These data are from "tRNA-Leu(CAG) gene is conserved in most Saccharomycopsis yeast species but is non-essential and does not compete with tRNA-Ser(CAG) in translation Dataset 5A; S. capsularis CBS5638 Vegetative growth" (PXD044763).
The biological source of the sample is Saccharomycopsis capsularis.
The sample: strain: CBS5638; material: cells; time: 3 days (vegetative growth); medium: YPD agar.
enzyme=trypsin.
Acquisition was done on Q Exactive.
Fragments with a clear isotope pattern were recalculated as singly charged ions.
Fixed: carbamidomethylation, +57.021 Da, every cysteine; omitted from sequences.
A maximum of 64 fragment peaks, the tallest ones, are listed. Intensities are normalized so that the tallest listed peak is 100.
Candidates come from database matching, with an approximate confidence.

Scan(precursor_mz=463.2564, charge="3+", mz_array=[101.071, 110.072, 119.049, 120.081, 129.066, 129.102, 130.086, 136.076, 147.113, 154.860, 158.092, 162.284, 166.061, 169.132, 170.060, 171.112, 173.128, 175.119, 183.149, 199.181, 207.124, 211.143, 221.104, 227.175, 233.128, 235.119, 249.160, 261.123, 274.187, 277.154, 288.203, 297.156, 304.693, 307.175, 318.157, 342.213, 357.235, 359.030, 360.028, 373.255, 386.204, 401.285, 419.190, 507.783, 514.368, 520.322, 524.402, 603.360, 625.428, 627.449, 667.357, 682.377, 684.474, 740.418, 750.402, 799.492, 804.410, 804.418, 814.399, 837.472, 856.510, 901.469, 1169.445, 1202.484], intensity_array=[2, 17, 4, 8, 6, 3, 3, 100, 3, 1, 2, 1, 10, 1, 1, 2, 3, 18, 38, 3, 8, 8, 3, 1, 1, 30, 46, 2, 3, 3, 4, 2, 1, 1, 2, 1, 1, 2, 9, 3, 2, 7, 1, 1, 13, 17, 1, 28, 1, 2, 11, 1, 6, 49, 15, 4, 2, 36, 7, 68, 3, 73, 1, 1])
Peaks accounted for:
- 175.119: y1
- 274.187: y2
- 373.255: y3
- 520.322: y4
- 667.357: y5
- 804.418: y6
- 901.469: y7
- 507.783: y8++
- 277.154: b2
- 158.092: y1-NH3
- 603.360: y5-CH4SO
- 740.418: y6-CH4SO
- 837.472: y7-CH4SO
- 249.160: a2
- 183.149: int(PL-CO)
- 207.124: int(PH-CO)
- 211.143: int(PL)
- 233.128: int(YP-CO)
- 235.119: int(PH)
- 261.123: int(YP)
- 110.072: Imm-H
- 120.081: Imm-F
- 136.076: Imm-Y
Ranking:
#1 IYPLPHM[+15.9949]FVVR (high, 99%)
PTMs: oxidation on M7; Molecular formula: C67H102N16O14S; Calculated monoisotopic mass: 1386.7482 Da; Mass error: -0.6 ppm; Matched intensity: 80%; Backbone bonds with an ion: 9 of 10; Measured neutral mass: 1386.747 Da; Residues the ladder does not order: I1-Y2